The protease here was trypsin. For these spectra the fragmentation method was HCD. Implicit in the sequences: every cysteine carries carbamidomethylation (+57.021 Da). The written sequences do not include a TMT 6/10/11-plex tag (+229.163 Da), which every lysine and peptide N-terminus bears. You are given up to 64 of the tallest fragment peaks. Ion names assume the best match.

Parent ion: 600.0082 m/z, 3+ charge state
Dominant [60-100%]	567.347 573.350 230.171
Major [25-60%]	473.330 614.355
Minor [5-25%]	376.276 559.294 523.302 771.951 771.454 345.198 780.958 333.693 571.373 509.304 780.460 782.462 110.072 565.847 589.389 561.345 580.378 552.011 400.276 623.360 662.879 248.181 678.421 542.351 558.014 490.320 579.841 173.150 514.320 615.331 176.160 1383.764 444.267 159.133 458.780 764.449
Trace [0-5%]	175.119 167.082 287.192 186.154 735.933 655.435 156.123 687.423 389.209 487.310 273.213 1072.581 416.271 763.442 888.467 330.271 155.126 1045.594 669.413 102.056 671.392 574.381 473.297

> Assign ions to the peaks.
376.28 = y1, 473.33 = y2, 345.20 = b1, 444.27 = b2, 559.29 = b3, 458.78 = b4++, 1045.59 = b5, 523.30 = b5++, 579.84 = b6++, 542.35 = y3-H3PO4, 655.44 = y4-H3PO4, 571.37 = y6-H3PO4++, 678.42 = y8-H3PO4++, 614.36 = b7-H3PO4++, 662.88 = b8-H3PO4++, 416.27 = a2, 567.35 = parent-H3PO4+++, 487.31 = int KE, 102.06 = E immonium, 230.17 = cleaved tag

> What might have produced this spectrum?
DVDKELS[Phospho]PK
ID confidence: 99%
Close rivals: none

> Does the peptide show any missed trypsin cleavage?
Number missed: 1, directly after K4.

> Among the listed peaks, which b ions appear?
b1, b2, b3, b4, b5 and b6.

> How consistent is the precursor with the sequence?
theoretical_mz=600.0037; error=+7.4 ppm.